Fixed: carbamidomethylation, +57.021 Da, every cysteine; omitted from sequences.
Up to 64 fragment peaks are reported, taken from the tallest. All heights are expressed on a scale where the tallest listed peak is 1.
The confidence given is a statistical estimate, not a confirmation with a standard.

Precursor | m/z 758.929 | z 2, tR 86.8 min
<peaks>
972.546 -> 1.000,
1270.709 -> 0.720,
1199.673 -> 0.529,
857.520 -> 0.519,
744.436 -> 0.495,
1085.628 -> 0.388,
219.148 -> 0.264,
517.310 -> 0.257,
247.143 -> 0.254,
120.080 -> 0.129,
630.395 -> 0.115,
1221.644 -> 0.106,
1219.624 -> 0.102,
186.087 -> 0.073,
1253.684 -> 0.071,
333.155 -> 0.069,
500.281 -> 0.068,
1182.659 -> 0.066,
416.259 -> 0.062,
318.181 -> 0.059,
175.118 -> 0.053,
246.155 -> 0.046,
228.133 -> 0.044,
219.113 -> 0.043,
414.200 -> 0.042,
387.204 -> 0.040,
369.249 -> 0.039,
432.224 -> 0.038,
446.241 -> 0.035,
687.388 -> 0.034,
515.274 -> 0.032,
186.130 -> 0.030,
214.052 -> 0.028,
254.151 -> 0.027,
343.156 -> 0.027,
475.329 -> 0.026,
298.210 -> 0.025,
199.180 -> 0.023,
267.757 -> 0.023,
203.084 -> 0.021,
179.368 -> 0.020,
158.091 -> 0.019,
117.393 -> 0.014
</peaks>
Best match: VFANLDLNITK(ac)AR
Probability correct: 90%
Could also be: none
PTMs: acetylation on K11; Molecular formula: C68H113N19O20; Share of listed intensity explained: 90%; Backbone bonds with an ion: 11 of 12; From protein: ATP-dependent Clp protease ATP-binding subunit ClpC (clpC, Q99W78); Organism: Staphylococcus aureus
Fragment matches:
<peaks>
972.546 -> 1.000 (y8),
1270.709 -> 0.720 (y11),
1199.673 -> 0.529 (y10),
857.520 -> 0.519 (y7),
744.436 -> 0.495 (y6),
1085.628 -> 0.388 (y9),
219.148 -> 0.264 (a2),
517.310 -> 0.257 (y4),
247.143 -> 0.254 (b2),
120.080 -> 0.129 (F immonium),
630.395 -> 0.115 (y5),
1221.644 -> 0.106 (unassigned),
1219.624 -> 0.102 (unassigned),
186.087 -> 0.073 (int AN),
1253.684 -> 0.071 (b11-18),
333.155 -> 0.069 (int FAN),
500.281 -> 0.068 (y4-17),
1182.659 -> 0.066 (y10-17),
416.259 -> 0.062 (y3),
318.181 -> 0.059 (b3),
175.118 -> 0.053 (y1),
246.155 -> 0.046 (y2),
228.133 -> 0.044 (int NL),
219.113 -> 0.043 (int FA),
414.200 -> 0.042 (int ANLD),
387.204 -> 0.040 (unassigned),
369.249 -> 0.039 (unassigned),
432.224 -> 0.038 (b4),
446.241 -> 0.035 (int FANL),
687.388 -> 0.034 (unassigned),
515.274 -> 0.032 (unassigned),
186.130 -> 0.030 (unassigned),
214.052 -> 0.028 (unassigned),
254.151 -> 0.027 (unassigned),
343.156 -> 0.027 (unassigned),
475.329 -> 0.026 (unassigned),
298.210 -> 0.025 (unassigned),
199.180 -> 0.023 (unassigned),
267.757 -> 0.023 (unassigned),
203.084 -> 0.021 (unassigned),
179.368 -> 0.020 (unassigned),
158.091 -> 0.019 (y1-17),
117.393 -> 0.014 (unassigned)
</peaks>

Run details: The sample comes from Staphylococcus aureus. Enzyme used for proteolysis: trypsin. The mass spectrometer used for acquisition was Orbitrap Fusion Lumos.